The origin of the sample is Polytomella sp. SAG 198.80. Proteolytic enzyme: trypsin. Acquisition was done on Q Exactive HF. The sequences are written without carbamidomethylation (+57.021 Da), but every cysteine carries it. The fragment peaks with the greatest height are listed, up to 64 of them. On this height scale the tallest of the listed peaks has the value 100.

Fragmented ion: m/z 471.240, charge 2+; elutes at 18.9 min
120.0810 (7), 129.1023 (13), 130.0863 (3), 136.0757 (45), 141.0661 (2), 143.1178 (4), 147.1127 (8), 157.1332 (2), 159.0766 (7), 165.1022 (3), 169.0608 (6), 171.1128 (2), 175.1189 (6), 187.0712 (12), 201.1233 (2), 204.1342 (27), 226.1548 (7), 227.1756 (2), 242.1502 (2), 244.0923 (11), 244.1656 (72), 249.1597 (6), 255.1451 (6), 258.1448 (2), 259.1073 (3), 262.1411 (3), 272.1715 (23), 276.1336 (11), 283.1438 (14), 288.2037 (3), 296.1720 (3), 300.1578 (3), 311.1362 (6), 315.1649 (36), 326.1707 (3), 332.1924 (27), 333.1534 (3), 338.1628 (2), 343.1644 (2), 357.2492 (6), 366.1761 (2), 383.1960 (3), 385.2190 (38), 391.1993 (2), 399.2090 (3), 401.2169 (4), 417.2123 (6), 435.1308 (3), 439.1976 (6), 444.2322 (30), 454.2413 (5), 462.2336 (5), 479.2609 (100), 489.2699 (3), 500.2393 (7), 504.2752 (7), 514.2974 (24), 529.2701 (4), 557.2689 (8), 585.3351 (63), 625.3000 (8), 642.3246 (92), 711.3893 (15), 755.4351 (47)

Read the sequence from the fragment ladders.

Precursor (2+) at m/z 471.240: neutral mass 940.465 Da.

y series read C-terminus first; origin at water plus a proton (19.018):
y1 147.1127: +128.0949 = K
y2 204.1342: +57.0215 = G
y3 332.1924: +128.0582 = Q
y4 479.2609: +147.0685 = F
y5 642.3246: +163.0637 = Y
Subtract the last y ion from the whole peptide (MH+): 299.15 = a gap that fits L/I + W (order open)

b ladder, starting at 1.007 for a proton, read from the N-terminus:
b(n) 187.0712: +186.0639 = a gap that fits W, or A + D, or E + G (order open)
b(n) 300.1578: +113.0866 = L/I

That gives (186.0639 Da)LYFQGK; these steps do not settle the rest. Leu and Ile weigh the same, so both are written L.

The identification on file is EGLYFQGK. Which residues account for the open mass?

EG accounts for the 186.0639 gap (calc. 186.064).
Its calculated mass is 940.465 Da, and the precursor gives 940.465.

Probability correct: 99%
Ions assigned:
  120.0810 immonium F
  129.1023 y1-H2O+
  130.0863 y1-NH3+
  136.0757 immonium Y
  143.1178 internal GL-CO
  147.1127 y1+
  159.0766 a2+
  169.0608 b2-H2O+
  171.1128 internal GL
  187.0712 b2+
  204.1342 y2+
  276.1336 internal FQ
  283.1438 internal YF-CO
  300.1578 b3+
  311.1362 internal YF
  315.1649 y3-NH3+
  332.1924 y3+
  333.1534 internal FQG
  439.1976 internal YFQ
  462.2336 precursor-H2O++
  479.2609 y4+
  625.3000 y5-NH3+
  642.3246 y5+